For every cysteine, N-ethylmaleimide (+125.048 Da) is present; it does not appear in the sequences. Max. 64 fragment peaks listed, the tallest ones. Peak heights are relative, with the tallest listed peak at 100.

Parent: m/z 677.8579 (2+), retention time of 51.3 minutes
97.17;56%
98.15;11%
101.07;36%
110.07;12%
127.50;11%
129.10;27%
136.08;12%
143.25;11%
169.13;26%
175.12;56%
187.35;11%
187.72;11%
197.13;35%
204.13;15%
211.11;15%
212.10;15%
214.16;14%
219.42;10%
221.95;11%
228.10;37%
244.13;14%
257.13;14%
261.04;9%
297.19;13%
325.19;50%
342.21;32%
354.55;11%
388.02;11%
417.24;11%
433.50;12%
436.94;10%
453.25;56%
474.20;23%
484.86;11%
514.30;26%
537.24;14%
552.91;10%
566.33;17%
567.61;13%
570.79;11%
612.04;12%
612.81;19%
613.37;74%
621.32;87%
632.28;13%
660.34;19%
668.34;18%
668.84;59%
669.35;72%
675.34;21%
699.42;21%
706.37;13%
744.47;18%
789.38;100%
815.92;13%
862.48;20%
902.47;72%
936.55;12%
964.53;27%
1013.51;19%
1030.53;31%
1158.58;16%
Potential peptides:
1. (+26.02)-IGQQLNDEQKR [0.50]
Annotated peaks:
101.07 Imm-Q
169.13 a2
175.12 y1
197.13 b2
297.19 a3
325.19 b3
453.25 b4
566.33 b5
570.79 y9-H2O++
669.35 parent-NH3++
675.34 y5
789.38 y6
902.47 y7
1013.51 y8-NH3
1030.53 y8
1158.58 y9

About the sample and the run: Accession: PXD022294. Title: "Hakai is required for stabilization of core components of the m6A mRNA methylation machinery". Material from Drosophila melanogaster was analysed. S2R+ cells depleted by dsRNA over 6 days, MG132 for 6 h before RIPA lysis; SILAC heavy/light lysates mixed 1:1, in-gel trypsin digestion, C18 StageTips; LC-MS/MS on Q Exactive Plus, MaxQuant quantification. Sample details: strain: S2R+; material: cells; genotype: control knockdown (lacZ dsRNA). Protein digestion was performed with trypsin. Mass spectrometer: Q Exactive Plus. Fragmentation method: HCD.